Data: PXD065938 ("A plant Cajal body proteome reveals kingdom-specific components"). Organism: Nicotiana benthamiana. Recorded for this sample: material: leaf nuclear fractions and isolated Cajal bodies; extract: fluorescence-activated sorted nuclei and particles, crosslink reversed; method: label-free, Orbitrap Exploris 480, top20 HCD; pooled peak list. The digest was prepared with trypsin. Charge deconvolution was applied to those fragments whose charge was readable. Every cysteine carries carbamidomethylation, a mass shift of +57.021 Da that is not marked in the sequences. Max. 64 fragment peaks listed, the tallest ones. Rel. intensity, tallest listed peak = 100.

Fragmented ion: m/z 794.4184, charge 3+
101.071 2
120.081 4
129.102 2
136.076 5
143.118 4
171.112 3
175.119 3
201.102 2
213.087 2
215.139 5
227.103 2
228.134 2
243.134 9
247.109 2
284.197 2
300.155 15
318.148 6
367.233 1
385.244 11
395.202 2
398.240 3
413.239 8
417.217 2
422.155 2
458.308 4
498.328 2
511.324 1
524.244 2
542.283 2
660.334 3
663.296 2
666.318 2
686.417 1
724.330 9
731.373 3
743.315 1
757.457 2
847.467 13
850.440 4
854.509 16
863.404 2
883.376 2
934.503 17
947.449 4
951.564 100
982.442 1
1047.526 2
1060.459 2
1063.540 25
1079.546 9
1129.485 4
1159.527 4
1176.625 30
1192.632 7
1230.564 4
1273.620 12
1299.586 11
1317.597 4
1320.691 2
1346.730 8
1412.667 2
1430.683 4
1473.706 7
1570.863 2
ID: AVM(ox)VSAKEDPDASLPPAIDGLLR
Probability: 0.99
Other possibilities: -
Modified residues: oxidation on M3
Chemical formula: C103H173N27O35S
Calculated monoisotopic mass: 2380.2308 Da
Mass error: +1.1 ppm
Backbone bonds with an ion: 14 of 22
Stretches of unproven order: A1-V2, S5-D9, P10-D11, I18-D19, G20-L21
Labelled peaks:
mz,ion
143.12,a2
171.11,b2
175.12,y1
213.09,internal-DP
247.11,internal-VM(ox)
284.20,internal-GLL
300.16,internal-AID
318.15,b3
417.22,b4
458.31,y4
686.42,y6
757.46,y7
854.51,y8
947.45,b9
951.56,y9
1047.53,b21^2+
1159.53,b11
1230.56,b12
1299.59,b13-H2O
1317.60,b13
1412.67,b14-H2O
1430.68,b14